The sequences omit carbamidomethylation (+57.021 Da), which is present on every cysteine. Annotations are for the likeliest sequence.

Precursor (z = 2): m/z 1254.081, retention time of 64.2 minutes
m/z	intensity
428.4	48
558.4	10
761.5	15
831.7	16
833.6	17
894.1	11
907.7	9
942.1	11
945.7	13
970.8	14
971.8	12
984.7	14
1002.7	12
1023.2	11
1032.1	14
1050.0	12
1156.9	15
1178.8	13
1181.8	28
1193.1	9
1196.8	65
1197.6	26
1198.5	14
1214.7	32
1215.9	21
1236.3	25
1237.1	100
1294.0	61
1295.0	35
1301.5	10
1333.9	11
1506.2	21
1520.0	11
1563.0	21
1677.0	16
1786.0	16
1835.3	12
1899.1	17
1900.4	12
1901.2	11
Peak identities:
428.4  y4+
833.6  y7+
970.8  y8+
1156.9  y9+
1294.0  y10+
1506.2  y12+
1563.0  y13+
1677.0  y14+
907.7  y15++
831.7  b7+
945.7  b8+
1002.7  b9+
1214.7  b11+
984.7  b9-H2O+
1196.8  b11-H2O+
1333.9  b12-H2O+
1520.0  b13-H2O+
1786.0  b15-H2O+
1899.1  b16-H2O+
1197.6  b11-H2O+ isotope
1215.9  b11+ isotope
1295.0  y10+ isotope
Putative peptide: EWGYASHNGPDHWHELYPIAK (0.99)
Chemical formula: C117H155N31O32
Monoisotopic mass: 2506.1454 Da
From protein: Carbonic anhydrase 3 (Ca3, P16015)
Protein's organism: Mus musculus
Stretches of unproven order: E1-S6, P10-D11, E15-Y17, P18-K21

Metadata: Organism(s): Mus musculus. Sample details: strain: C57BL/6J; material: soleus muscle; treatment: spaceflight. Peptides were produced with trypsin as the protease. For these measurements the instrument was LTQ Orbitrap Elite. The fragment scans are low resolution (about ±0.5 m/z).